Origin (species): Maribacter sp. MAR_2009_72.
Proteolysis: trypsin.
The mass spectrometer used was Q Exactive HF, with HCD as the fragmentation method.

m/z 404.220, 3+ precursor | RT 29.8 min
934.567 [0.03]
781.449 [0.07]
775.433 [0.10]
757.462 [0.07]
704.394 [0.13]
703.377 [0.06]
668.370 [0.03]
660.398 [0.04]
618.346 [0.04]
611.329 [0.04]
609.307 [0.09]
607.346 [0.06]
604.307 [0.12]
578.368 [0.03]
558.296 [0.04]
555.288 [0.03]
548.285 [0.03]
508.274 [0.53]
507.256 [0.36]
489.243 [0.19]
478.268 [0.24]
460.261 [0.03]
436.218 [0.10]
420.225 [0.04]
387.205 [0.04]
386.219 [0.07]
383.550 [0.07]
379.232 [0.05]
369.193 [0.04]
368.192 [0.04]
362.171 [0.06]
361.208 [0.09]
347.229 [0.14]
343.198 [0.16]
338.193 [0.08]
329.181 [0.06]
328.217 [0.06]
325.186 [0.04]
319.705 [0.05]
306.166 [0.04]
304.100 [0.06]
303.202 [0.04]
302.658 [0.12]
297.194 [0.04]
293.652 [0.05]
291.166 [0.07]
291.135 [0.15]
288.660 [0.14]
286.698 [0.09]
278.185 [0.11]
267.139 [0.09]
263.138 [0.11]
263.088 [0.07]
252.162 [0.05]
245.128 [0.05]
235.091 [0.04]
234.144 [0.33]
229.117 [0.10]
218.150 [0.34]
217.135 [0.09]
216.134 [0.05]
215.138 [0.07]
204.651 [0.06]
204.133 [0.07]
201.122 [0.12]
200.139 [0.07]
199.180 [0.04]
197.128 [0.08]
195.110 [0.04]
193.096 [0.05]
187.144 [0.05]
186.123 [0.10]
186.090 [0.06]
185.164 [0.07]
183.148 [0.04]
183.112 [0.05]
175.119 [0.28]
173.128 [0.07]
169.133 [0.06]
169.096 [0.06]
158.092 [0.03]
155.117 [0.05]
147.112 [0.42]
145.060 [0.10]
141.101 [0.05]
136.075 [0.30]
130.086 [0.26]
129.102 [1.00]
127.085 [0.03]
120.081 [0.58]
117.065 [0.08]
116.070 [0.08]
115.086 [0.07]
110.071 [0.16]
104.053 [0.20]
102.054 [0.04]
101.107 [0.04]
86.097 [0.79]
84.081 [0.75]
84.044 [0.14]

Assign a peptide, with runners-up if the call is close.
{"SGYKAPVFE(me)AK": "good"}

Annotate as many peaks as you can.
84.081 is immonium K-NH3; 101.107 is immonium K; 117.065 is a2+; 120.081 is immonium F; 129.102 is y1-H2O+; 130.086 is y1-NH3+; 136.075 is immonium Y; 145.060 is b2+; 147.112 is y1+; 200.139 is y2-H2O+; 201.122 is y2-NH3+; 218.150 is y2+; 245.128 is b5-H2O++; 293.652 is b6-H2O++; 297.194 is internal KAP; 302.658 is b6++; 343.198 is y3-H2O+; 361.208 is y3+; 362.171 is internal FE(me)A; 420.225 is internal GYKA; 436.218 is b4+; 489.243 is b5-H2O+; 507.256 is b5+; 508.274 is y4+; 604.307 is b6+; 607.346 is y5+; 703.377 is b7+; 704.394 is y6+; 775.433 is y7+